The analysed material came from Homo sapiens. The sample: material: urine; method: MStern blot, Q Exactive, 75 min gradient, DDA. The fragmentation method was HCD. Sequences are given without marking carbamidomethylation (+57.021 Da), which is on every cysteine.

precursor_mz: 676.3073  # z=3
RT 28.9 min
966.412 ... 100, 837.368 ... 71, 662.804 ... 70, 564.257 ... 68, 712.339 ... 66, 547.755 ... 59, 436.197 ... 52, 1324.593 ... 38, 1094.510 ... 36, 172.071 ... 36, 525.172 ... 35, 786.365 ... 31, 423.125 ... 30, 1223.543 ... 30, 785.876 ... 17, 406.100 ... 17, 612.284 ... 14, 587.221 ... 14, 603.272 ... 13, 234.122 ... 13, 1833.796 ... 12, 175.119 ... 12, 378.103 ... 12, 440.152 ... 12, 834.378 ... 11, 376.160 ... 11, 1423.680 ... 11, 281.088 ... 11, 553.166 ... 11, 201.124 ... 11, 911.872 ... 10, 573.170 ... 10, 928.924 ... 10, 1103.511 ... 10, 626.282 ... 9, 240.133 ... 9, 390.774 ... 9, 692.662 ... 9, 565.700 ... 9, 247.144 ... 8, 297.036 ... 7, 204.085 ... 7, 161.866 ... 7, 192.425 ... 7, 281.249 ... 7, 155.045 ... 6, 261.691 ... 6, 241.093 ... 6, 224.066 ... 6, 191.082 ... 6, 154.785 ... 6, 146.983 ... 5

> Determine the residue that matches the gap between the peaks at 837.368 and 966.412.
The spacing comes out at 129.044. That corresponds to glutamate (E), residue mass 129.043.

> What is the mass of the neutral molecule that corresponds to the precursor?
2025.900 Da = 3 × (m/z − 1.00728).

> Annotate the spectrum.
155.05,b2-NH3+
172.07,b2+
175.12,y1+
201.12,int(VT)
247.14,int(FV)
376.16,int(NNF)
436.20,y3+
440.15,b5-NH3+
547.76,y8++
564.26,y4+
587.22,b6-NH3+
603.27,y9-H2O++
612.28,y9++
662.80,y10++
712.34,y11++
785.88,y12++
786.37,b8-H2O+
834.38,y13-NH3++
837.37,y6+
966.41,y7+
1094.51,y8+
1223.54,y9+
1324.59,y10+
1423.68,y11+

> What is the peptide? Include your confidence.
GNGNNFVTEKECLQTCR
ID confidence: very strong, 99%

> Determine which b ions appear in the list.
b2.

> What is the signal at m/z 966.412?
The signal at m/z 966.412 corresponds to y7+, namely the last 7 residues (ECLQTCR), charge 1+.

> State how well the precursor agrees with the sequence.
The calculated m/z comes out at 676.3072, for an error of +0.2 ppm.